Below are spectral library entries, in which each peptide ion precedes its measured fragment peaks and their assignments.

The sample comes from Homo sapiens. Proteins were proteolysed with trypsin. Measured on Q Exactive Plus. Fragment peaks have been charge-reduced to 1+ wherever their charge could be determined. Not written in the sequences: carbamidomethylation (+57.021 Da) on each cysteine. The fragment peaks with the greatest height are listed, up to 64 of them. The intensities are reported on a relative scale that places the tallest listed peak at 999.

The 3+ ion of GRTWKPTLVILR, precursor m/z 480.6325
102.055;74,
110.072;300,
120.081;58,
129.102;351,
130.086;125,
136.076;69,
143.118;225,
147.113;203,
158.567;36,
159.077;42,
171.112;76,
175.119;67 y1,
183.113;33,
187.072;53,
187.145;46,
199.108;43,
201.124;30,
210.026;47,
240.134;37,
251.151;48,
258.145;47,
269.034;36,
272.172;45,
276.155;59,
288.203;25 y2,
315.178;26 b3,
389.247;30,
401.290;58 y3,
411.246;55,
414.231;37 b7++,
427.242;35,
474.272;42,
500.358;141 y4,
501.255;73 b4,
506.308;33,
518.286;91,
557.362;29,
577.351;46,
585.354;229,
609.325;40,
613.439;143 y5,
617.353;93,
629.352;219 b5,
655.379;33,
714.486;127 y6,
716.415;134,
722.415;215,
726.406;35 b6,
805.420;46,
811.535;90,
811.541;141 y7,
925.484;99,
936.507;559,
968.531;43,
996.513;147,
1021.602;79 b9-H2O,
1049.592;408,
1134.689;25 b10-H2O,
1162.670;79,
1249.532;41,
1267.545;164,
1291.733;52,
1421.871;469,
1437.826;999
Posterior probability: 99%

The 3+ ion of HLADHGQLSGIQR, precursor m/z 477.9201
101.071;36 Imm-Q,
110.072;334 Imm-H,
129.102;58,
143.118;12,
147.113;21,
157.134;57 int. LA-CO,
175.119;80 y1,
185.128;69 int. LA,
186.087;26 int. GQ,
223.155;81 a2,
251.150;84 b2,
286.149;15 y2-NH3,
303.178;19 y2,
324.131;15 int. ADH,
436.721;40 b8++,
437.217;105 b4,
460.985;60,
471.915;48 precursor-H2O+++,
473.283;101 y4,
480.239;19 b9++,
495.834;20,
508.750;19 b10++,
535.265;49,
546.279;95 a5,
560.315;321 y5,
574.273;167 b5,
574.643;23,
587.274;10,
614.310;43,
622.297;13,
623.302;23,
631.296;147 b6,
639.391;36,
639.404;12,
648.321;103,
672.324;176,
673.399;224 y6,
731.359;141 a7,
741.343;24 b7-H2O,
759.353;372 b7,
771.394;136,
783.447;20 y7-H2O,
801.456;50 y7,
841.443;19,
842.430;99,
844.442;36,
858.478;107 y8,
941.463;16 b9-H2O,
995.538;65 y9,
1110.561;18 y10,
1163.589;41 y11-H2O,
1181.601;108 y11,
1246.627;28,
1294.688;151 y12,
1414.723;181,
1431.749;999 precursor
Posterior probability: 99%

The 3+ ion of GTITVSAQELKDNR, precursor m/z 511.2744
101.071;45 Imm-Q,
110.072;72,
113.071;45,
120.081;218,
129.102;53,
131.081;122 a2,
136.076;145,
141.066;38 b2-H2O,
143.118;58,
145.097;46,
147.113;35,
159.076;148 b2,
173.128;272 int. TV-CO,
175.119;62 y1,
183.149;73,
187.144;102 int. TI-CO,
191.118;123,
197.128;41 int. TI-H2O,
201.123;99 int. TV,
211.144;51,
215.139;86 int. TI,
219.113;97,
249.159;134,
254.150;144 b3-H2O,
276.133;59,
277.156;36,
289.161;305 y2,
355.197;50 b4-H2O,
373.209;48 b4,
404.188;51 y3,
424.716;154,
518.269;78,
532.284;79 y4,
633.294;137,
638.287;164,
645.369;59 y5,
648.338;56,
730.381;129,
747.377;192,
751.371;66,
772.376;35,
774.409;74 y6,
803.398;305,
848.420;44,
849.428;249,
874.432;68,
902.468;98 y7,
972.497;110,
973.505;136 y8,
1021.496;169,
1043.517;35 y9-NH3,
1055.538;39,
1060.537;829 y9,
1159.606;601 y10,
1243.638;62,
1260.653;999 y11,
1330.662;84,
1373.738;228 y12,
1513.798;87,
1533.738;74,
1538.781;105,
1711.835;163,
1881.931;72,
1938.955;122
Posterior probability: 99%

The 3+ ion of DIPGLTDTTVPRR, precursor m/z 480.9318
129.102;10,
155.081;28 int. PG,
175.119;15 y1,
201.123;159 a2,
229.118;18 b2,
484.239;17 int. PGLTD,
729.436;76 y6,
945.512;54 y8,
1058.593;63 y9,
1115.616;273 y10,
1194.659;13 y11-H2O,
1195.649;22 y11-NH3,
1212.668;999 y11
Posterior probability: 99%